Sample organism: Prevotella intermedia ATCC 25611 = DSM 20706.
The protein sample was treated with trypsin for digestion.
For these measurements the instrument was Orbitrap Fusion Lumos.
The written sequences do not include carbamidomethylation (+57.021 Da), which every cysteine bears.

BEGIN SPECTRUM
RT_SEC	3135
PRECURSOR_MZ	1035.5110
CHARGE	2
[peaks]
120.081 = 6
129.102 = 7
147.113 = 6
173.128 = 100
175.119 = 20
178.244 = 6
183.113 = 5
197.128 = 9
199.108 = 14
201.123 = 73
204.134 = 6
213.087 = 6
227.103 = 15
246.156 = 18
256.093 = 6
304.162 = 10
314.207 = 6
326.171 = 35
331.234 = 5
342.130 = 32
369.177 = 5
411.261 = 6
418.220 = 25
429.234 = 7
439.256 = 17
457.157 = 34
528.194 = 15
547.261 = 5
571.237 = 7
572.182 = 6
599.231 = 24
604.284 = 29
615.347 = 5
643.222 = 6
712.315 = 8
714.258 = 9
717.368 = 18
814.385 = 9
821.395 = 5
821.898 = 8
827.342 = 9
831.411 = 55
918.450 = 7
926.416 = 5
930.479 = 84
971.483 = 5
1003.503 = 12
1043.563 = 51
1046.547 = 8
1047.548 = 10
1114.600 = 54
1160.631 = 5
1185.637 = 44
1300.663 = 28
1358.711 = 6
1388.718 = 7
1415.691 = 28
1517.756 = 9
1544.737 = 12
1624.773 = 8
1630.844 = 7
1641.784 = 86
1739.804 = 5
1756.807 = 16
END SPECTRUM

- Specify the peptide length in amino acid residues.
  19 residues in total.

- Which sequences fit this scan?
  * TVLDPEDDAAIVNLGEGWR - 99%

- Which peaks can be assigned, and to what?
  173.13 = a2; 175.12 = y1; 183.11 = b2-H2O; 199.11 = int(PE-CO); 201.12 = b2; 213.09 = int(DP); 227.10 = int(PE); 314.21 = b3; 326.17 = int(LDP); 342.13 = int(DPE); 418.22 = y3; 429.23 = b4; 457.16 = int(DPED); 528.19 = int(PEDDA); 547.26 = y4; 599.23 = int(PEDDAA); 604.28 = y5; 717.37 = y6; 814.39 = y7-NH3; 821.40 = y15++; 821.90 = y15++ isotope; 831.41 = y7; 930.48 = y8; 1043.56 = y9; 1114.60 = y10; 1185.64 = y11; 1300.66 = y12; 1415.69 = y13; 1544.74 = y14; 1624.77 = y15-NH3; 1641.78 = y15; 1756.81 = y16

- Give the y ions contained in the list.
  y1, y3, y4, y5, y6, y7, y8, y9, y10, y11, y12, y13, y14, y15 and y16.

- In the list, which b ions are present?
  b2, b3 and b4.

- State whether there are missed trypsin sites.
  Missed sites: 0.